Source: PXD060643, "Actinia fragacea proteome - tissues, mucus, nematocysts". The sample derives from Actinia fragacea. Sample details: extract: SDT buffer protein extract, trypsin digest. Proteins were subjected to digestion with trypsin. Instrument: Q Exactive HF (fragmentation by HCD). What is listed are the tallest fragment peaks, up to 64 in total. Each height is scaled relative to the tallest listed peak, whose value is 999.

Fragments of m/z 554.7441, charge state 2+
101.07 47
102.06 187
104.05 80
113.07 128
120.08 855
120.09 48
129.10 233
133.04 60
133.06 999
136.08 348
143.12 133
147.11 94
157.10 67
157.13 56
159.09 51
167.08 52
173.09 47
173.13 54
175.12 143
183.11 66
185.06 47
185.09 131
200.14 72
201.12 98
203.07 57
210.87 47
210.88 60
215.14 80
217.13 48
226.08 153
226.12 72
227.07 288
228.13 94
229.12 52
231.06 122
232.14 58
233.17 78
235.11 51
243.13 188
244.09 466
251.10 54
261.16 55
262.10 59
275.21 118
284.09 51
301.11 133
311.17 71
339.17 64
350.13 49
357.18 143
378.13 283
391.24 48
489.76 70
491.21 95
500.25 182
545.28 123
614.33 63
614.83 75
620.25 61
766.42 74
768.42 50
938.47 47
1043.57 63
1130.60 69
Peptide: DDFLENIEN, 0.99
Molecular formula: C47H69N11O20; Theoretical neutral mass: 1107.4720 Da; Precursor mass error: +1.5 ppm; Explained intensity: 42%; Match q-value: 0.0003; Neutral mass: 1107.474 Da; Stretches of unproven order: N6-I7
Peak identities: 102.06 -> imm. E, 120.08 -> imm. F, 133.06 -> y1+, 203.07 -> a2+, 231.06 -> b2+, 244.09 -> y2-H2O+, 262.10 -> y2+, 350.13 -> a3+, 357.18 -> y3-H2O+, 378.13 -> b3+, 491.21 -> b4+, 620.25 -> b5+